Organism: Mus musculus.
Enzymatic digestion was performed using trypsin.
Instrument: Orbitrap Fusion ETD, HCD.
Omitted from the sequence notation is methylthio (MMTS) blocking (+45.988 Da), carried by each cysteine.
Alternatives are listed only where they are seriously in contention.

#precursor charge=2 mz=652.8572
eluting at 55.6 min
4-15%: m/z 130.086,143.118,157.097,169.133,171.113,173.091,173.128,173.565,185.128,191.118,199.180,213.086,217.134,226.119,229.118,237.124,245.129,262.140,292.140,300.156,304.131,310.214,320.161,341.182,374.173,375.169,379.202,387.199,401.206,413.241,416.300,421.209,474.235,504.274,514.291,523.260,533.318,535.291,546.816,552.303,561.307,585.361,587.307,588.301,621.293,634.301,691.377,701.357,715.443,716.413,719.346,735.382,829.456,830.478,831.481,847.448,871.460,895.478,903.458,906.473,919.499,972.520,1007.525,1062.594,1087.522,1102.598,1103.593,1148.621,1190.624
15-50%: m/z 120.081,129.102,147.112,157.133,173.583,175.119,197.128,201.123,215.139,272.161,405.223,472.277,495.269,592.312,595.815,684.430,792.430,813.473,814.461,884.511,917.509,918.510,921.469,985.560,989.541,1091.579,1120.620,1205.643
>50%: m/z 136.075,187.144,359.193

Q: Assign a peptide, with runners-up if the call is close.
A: VGYTAEVLLPDK
Certainty: 99%
Also possible: none close

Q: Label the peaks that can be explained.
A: 359.193 is y3, 136.075 is imm(Y), 884.511 is y8, 985.560 is y9, 472.277 is y4, 147.112 is y1, 129.102 is a2, 813.473 is y7, 684.430 is y6, 1205.643 is y11, 300.156 is int AEV, 585.361 is y5, 401.206 is int TAEV, 130.086 is y1-NH3, 262.140 is y2, 413.241 is int AEVL, 474.235 is b5-H2O, 421.209 is b4, 621.293 is b6, 157.097 is b2, 320.161 is b3, 341.182 is y3-H2O, 1148.621 is y10

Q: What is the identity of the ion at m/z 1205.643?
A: The m/z 1205.643 peak is y11, meaning the last 11 residues (GYTAEVLLPDK), charge 1+.

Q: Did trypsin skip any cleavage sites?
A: It has none.